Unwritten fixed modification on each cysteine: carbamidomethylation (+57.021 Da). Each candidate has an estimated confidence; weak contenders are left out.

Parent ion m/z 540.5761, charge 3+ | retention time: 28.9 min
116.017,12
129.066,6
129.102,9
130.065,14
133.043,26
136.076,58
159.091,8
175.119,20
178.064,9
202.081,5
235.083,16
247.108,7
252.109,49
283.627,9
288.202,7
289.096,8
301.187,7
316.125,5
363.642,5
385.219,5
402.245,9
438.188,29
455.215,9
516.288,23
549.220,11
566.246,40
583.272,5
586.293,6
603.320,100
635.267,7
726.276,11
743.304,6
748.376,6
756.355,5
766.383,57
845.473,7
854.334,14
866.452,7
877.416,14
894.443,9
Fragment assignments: 175.12 is y1; 288.20 is y2; 402.25 is y3; 516.29 is y4; 603.32 is y5; 766.38 is y6; 894.44 is y7; 252.11 is b2; 438.19 is b3; 566.25 is b4; 283.63 is b4²⁺; 726.28 is b5; 363.64 is b5²⁺; 854.33 is b6; 385.22 is y3-NH3; 586.29 is y5-NH3; 748.38 is y6-H2O; 877.42 is y7-NH3; 235.08 is b2-NH3; 549.22 is b4-NH3; 202.08 is internal SN; 289.10 is internal QC; 316.13 is internal SNN; 133.04 is imm(C(cam)); 136.08 is imm(Y); 159.09 is imm(W)
Best hit: NHWQCQYSNNIR, secure, 99%
Modified residues: only the fixed ones
Calculated monoisotopic mass: 1618.7059 Da
Precursor mass error: +0.3 ppm
Bonds covered: 10 of 11
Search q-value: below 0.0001
Order not fixed by the main ion series: N1-H2

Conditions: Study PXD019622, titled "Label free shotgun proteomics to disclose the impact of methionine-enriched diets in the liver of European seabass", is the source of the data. Species: Dicentrarchus labrax. Enzyme: trypsin. Instrument for these spectra: Q Exactive.